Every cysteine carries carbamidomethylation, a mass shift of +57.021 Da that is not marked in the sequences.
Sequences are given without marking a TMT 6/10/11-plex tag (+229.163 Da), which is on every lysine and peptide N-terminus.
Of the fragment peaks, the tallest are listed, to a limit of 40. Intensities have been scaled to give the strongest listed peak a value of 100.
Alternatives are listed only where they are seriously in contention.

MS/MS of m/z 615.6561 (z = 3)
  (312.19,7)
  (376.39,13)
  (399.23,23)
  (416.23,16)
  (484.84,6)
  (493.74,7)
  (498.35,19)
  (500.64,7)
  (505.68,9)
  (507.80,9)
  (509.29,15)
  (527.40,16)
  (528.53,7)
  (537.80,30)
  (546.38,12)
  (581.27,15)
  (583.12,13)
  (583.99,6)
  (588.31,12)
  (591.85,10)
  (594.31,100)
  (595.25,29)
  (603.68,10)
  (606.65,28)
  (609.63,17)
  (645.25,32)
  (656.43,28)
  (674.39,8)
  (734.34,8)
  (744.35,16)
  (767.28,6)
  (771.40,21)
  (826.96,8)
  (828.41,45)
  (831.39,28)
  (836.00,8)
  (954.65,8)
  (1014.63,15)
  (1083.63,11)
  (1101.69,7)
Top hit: LALEN[+0.9840]GWSVM[+15.9949]VSHR
Confidence: almost certain
PTMs: deamidation on N5 and oxidation on M10 | Calculated mass: 1843.9454 Da | Precursor error: +0.6 ppm | Explained intensity: 57% | Protein's organism: Paratrimastix pyriformis | Neutral mass: 1843.946 Da
Assigned peaks:
mz,ion
312.19,y(2)
399.23,y(3)
416.23,y(7) 2+
498.35,y(4)
507.80,b(7) 2+
509.29,y(8) 2+ or b(3)-H2O
527.40,b(3)
528.53,b(3) isotope
537.80,y(9) 2+
591.85,b(9)-H2O 2+
609.63,parent-H2O 3+
645.25,y(5)
656.43,b(4)
674.39,b(10) 2+
744.35,y(6)
767.28,b(12) 2+
771.40,b(5)
826.96,b(13)-H2O 2+
828.41,b(6)
831.39,y(7)
836.00,b(13) 2+
1014.63,b(7)
1101.69,b(8)

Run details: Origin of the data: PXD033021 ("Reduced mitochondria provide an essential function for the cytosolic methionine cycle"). The sample under study is from Paratrimastix pyriformis. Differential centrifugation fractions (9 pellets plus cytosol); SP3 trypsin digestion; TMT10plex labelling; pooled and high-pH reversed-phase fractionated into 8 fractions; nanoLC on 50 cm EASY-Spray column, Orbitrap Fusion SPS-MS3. Experimental condition: material: cells; tmt channels: differential centrifugation subcellular fractions (LOPIT). The digestion used trypsin. MS/MS on Orbitrap Fusion, fragmentation by CID. Fragment tolerance: 0.5 m/z.